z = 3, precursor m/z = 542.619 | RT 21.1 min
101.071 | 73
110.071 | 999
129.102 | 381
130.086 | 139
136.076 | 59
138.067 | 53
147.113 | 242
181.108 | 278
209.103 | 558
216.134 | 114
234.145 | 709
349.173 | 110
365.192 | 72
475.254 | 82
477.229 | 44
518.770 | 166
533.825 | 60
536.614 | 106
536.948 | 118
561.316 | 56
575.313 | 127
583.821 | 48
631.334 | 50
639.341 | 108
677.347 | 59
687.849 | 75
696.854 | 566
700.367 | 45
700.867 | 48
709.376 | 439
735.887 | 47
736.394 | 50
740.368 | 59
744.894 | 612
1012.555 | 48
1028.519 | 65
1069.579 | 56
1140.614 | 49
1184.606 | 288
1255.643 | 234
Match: HAGVWRIESIQDSK (secure, 99%)
Modified residues: none
Monoisotopic mass: 1624.8322 Da
Bonds covered: 9 of 13
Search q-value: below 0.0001
Species: Akkermansia muciniphila
Residues whose order the peaks leave open: G3-V4, W5-E8
Ion assignments:
m/z 147.11: y1 +K
m/z 234.15: y2 +S
m/z 349.17: y3 +D
m/z 477.23: y4 +Q
m/z 677.35: y6 +SI
m/z 631.33: y10^2
m/z 709.38: y12^2 +GV
m/z 744.89: y13^2 +A
m/z 209.10: b2 +HA
m/z 365.19: b4 +GV
m/z 475.25: b8^2
m/z 518.77: b9^2 +S
m/z 575.31: b10^2 +I
m/z 639.34: b11^2 +Q
m/z 696.85: b12^2 +D
m/z 740.37: b13^2 +S
m/z 129.10: y1-H2O
m/z 130.09: y1-NH3
m/z 216.13: y2-H2O
m/z 700.37: y12-H2O^2
m/z 700.87: y12-NH3^2
m/z 735.89: y13-H2O^2
m/z 687.85: b12-H2O^2
m/z 181.11: a2
m/z 536.61: precursor-H2O^3
m/z 536.95: precursor-NH3^3
m/z 101.07: Q immonium
m/z 110.07: H immonium
m/z 736.39: y13-H2O^2 13C

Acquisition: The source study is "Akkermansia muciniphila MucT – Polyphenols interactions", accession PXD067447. The sample was obtained from Akkermansia muciniphila ATCC BAA-835. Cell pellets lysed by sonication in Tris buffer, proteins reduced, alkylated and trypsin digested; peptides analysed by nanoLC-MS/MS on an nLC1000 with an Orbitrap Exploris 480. The sample: strain: MucT (ATCC BAA-835); material: cells; medium: basal medium; treatment: vehicle control; time: 21 h. The proteins had been digested by trypsin. How were the spectra acquired? On Orbitrap Exploris 480, using HCD.